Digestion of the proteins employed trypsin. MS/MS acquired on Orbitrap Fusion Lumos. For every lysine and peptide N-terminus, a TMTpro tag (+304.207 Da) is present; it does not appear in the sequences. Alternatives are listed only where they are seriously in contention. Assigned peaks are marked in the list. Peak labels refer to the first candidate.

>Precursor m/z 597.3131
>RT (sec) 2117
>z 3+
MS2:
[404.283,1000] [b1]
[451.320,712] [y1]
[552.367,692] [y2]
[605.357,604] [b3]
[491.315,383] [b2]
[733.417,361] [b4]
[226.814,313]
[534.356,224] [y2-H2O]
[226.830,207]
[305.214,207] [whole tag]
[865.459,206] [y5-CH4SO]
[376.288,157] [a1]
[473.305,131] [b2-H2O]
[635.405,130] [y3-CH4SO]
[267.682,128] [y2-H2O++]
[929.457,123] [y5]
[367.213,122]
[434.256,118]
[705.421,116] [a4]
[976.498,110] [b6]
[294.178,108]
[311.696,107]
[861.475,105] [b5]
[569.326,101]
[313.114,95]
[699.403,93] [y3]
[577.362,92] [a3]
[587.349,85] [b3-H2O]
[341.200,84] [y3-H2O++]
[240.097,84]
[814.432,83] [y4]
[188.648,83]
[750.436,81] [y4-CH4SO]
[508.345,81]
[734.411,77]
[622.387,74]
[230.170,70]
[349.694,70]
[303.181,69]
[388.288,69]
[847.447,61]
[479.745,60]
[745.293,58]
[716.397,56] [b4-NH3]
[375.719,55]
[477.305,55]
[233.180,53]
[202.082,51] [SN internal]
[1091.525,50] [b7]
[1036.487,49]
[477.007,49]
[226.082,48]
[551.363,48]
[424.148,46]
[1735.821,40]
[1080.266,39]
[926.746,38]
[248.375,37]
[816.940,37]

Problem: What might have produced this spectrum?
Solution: VSNQQDDM[Oxidation]TK
Confidence in the match: 99%

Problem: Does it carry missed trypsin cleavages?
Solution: Missed sites: 0.